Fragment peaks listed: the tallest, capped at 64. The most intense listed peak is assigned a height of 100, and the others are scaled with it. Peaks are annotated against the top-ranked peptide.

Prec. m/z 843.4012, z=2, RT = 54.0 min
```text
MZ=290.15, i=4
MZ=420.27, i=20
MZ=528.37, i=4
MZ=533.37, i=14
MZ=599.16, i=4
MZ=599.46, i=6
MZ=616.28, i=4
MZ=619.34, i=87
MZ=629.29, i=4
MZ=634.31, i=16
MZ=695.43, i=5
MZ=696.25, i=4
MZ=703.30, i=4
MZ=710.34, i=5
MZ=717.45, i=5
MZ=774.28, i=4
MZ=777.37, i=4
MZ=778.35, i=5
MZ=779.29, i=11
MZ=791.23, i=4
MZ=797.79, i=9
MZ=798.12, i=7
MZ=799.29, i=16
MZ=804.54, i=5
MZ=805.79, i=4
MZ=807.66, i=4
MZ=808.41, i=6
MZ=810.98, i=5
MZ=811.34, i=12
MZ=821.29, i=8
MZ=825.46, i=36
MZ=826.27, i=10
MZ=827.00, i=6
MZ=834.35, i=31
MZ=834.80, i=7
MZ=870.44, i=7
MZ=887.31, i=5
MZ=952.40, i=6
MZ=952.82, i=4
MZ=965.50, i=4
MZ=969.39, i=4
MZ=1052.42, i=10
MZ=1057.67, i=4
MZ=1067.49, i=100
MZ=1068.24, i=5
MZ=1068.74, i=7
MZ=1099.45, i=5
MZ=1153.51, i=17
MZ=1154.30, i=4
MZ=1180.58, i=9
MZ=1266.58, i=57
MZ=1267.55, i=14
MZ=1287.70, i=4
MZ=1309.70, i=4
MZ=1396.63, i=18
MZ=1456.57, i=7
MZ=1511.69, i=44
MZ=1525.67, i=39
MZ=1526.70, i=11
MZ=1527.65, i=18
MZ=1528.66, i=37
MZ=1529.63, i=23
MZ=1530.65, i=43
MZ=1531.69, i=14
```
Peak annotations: y2 (290.15), y5 (619.34), y8 (965.50), y9 (1052.42), y10 (1153.51), y11 (1266.58), b1 (420.27), b2 (533.37), b3 (634.31), b6 (952.40), b7 (1067.49), b8 (1180.58), b10 (1396.63), b11 (1511.69), b3-H2O (616.28), b4-H2O (703.30), precursor-H2O++ (834.35)
Peptide: [TMTpro]-DLTSC[Carbamidomethyl]ADLSEDR
Est. probability: 99%
Also possible: n/a
Elemental formula: C61[13C]7H113N17[15N]2O28S
Calculated mass: 1684.7899 Da
Matched intensity: 49%
Backbone bonds with an ion: 9 of 11
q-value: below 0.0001

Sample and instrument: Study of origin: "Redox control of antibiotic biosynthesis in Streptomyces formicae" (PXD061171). The sample material stems from Streptomyces formicae. Recorded for this sample: material: whole-cell biomass; medium: SFM agar; time: 5 days growth. The peptides result from digestion with trypsin. Measured on Orbitrap Eclipse (CID). MS2 resolution: low (0.5 m/z tolerance).